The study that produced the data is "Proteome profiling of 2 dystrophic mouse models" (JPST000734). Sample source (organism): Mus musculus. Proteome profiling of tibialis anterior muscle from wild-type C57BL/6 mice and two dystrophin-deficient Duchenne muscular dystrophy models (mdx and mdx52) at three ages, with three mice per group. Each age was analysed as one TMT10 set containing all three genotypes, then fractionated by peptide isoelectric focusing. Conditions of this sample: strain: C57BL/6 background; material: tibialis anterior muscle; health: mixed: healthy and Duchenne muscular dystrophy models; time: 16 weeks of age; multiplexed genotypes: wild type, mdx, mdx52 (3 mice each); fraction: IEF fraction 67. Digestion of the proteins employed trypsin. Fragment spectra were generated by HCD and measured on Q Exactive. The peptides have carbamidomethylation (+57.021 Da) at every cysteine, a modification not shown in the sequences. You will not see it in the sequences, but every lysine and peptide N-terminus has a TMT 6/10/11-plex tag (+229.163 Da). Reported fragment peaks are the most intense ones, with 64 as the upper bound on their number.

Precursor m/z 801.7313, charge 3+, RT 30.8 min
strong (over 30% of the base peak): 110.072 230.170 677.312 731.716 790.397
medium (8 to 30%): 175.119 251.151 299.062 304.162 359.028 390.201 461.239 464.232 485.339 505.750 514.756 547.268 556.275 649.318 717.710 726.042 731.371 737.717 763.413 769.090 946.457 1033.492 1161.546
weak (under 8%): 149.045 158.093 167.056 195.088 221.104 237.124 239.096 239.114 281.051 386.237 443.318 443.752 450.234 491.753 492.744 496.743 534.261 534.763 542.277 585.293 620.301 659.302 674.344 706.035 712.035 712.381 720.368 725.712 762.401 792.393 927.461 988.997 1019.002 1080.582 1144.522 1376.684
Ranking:
1) CASEIHTTLQSSQGGALEER (confidence 99%)
PTMs: only the fixed ones; Molecular formula: C95[13C]4H164N29[15N]O37S; Monoisotopic mass: 2402.1699 Da; Cleavages seen: 13 of 19; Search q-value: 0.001; Protein match: Nesprin-2 (Syne2, Q6ZWQ0); Taxon: Mus musculus; Order taken from the database: S3-E4, T8-L9, S12-Q13, G15-E18
Assigned peaks:
  110.072 imm H
  158.093 y1-NH3
  175.119 y1
  221.104 int. HT-H2O
  230.170 cleaved tag
  239.114 int. HT
  251.151 int. IH
  304.162 y2
  390.201 b1
  461.239 b2
  464.232 b6^2
  505.750 b7-H2O^2
  514.756 b7^2
  556.275 b8-H2O^2
  649.318 a4
  659.302 b4-H2O
  674.344 y6
  677.312 b4
  720.368 b11-H2O^2
  731.371 y7
  762.401 a5
  790.397 b5
  927.461 b6
  946.457 y9
  1033.492 y10
  1144.522 y11-NH3
  1161.546 y11